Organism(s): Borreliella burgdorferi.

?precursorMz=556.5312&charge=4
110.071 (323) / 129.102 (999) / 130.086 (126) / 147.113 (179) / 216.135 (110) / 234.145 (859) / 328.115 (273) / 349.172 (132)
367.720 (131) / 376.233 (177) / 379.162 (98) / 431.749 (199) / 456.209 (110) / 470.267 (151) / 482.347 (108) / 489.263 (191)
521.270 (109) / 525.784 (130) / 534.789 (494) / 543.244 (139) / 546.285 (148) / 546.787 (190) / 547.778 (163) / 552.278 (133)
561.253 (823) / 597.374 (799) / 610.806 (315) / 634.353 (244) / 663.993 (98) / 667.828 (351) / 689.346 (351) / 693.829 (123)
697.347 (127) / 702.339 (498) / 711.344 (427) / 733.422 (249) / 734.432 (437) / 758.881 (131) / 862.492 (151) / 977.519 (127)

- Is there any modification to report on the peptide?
  Yes: deamidation on N8.

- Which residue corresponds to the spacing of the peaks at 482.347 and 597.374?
  They sit 115.027 apart, and that matches aspartate (D) (residue mass 115.027).

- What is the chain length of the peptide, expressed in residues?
  Residues: 19.

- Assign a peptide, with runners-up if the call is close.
  RVLLDHQN(+0.98)NENSIKPDDSK [90%]; or RVLLDHQNN(+0.98)ENSIKPDDSK [5%]
Same sequence; the site is what is uncertain.

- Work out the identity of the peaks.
  147.113	y1
234.145	y2
349.172	y3
561.253	y5
689.346	y6
482.347	b4
597.374	b5
734.432	b6
367.720	b6++
862.492	b7
431.749	b7++
977.519	b8
489.263	b8++
546.285	b9++
610.806	b10++
667.828	b11++
711.344	b12++
663.993	b17+++
129.102	y1-H2O
130.086	y1-NH3
216.135	y2-H2O
543.244	y5-H2O
702.339	b12-H2O++
758.881	b13-H2O++
552.278	precursor-NH3++++
328.115	internal PDD
456.209	internal KPDD
110.071	imm H
546.787	b9++ 13C